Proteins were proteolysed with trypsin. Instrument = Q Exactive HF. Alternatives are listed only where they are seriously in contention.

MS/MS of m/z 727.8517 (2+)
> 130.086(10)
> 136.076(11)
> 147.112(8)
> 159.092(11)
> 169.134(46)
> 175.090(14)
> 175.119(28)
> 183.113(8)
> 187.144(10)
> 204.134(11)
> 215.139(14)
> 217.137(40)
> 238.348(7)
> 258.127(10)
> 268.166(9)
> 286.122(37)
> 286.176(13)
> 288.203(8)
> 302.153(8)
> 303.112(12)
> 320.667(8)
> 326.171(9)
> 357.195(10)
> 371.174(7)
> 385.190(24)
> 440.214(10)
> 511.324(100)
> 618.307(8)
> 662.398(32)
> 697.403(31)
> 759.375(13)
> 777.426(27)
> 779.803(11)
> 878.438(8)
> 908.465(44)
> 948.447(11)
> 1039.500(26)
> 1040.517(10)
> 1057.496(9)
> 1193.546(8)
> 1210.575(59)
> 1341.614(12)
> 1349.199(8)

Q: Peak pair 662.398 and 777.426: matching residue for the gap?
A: The peaks are 115.028 apart, matching aspartate (D) with residue mass 115.027.

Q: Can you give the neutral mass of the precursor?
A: Evaluating 2 × (m/z − 1.00728) gives 1453.689 Da.

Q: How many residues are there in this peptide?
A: Residues: 12.

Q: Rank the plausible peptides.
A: IMGNMMDNLFLR
Posterior probability: 99%
Next best: n/a

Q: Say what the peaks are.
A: 175.119: y1; 217.137: a2; 288.203: y2; 302.153: b3; 303.112: int MGN; 662.398: y5; 777.426: y6; 908.465: y7; 1039.500: y8; 1193.546: y10-NH3; 1210.575: y10; 1341.614: y11

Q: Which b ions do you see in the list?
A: b3.

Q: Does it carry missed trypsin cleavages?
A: Zero missed sites.